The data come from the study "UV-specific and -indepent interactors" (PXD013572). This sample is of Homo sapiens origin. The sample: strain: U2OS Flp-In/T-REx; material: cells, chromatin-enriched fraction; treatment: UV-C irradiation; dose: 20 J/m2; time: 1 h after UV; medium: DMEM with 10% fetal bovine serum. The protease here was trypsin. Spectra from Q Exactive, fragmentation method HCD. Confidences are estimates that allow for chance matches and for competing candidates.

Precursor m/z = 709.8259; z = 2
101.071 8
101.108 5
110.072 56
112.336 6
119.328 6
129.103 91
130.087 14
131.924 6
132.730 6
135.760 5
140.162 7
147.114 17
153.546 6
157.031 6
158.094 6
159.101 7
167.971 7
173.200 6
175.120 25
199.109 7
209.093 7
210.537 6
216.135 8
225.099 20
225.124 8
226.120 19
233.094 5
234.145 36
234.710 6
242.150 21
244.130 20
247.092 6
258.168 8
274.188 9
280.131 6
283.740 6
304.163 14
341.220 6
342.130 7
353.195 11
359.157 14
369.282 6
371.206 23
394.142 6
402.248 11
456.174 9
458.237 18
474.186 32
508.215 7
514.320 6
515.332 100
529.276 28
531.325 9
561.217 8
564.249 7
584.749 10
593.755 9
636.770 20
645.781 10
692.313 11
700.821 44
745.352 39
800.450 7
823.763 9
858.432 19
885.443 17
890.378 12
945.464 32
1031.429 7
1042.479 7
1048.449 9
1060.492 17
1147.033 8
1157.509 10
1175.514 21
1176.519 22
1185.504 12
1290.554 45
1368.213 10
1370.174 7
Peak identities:
ion	m/z
y1+ +K	147.114
y2+ +S	234.145
y3+ +H	371.206
y4+ +S	458.237
y5+ +A	529.276
y7+ +SE	745.352
y8+ +L	858.432
y9+ +S	945.464
y10+ +D	1060.492
y11+ +D	1175.514
y12+ +D	1290.554
y12++	645.781
b2+ +KD	244.130
b3+ +D	359.157
b4+ +D	474.186
b5+ +S	561.217
b8+ +LSE	890.378
b10+ +AS	1048.449
b11+ +H	1185.504
b12++ +S	636.770
y1-H2O+	129.103
y1-NH3+	130.087
y3-H2O+	353.195
y10-H2O+	1042.479
y11-H2O+	1157.509
b2-H2O+	226.120
b3-NH3+	342.130
b4-H2O+	456.174
b10-NH3+	1031.429
b11-NH3++	584.749
a1+	101.108
a2+	216.135
precursor-H2O++	700.821
int SH	225.099
immonium H	110.072
y11+ isotope	1176.519
Interpretation: KDDDSLSEASHSK 0.99
Modifications: none | Molecular formula: C56H91N17O26 | Calculated monoisotopic mass: 1417.6321 Da | Matched intensity: 63% | Species: Homo sapiens | Measured neutral mass: 1417.637 Da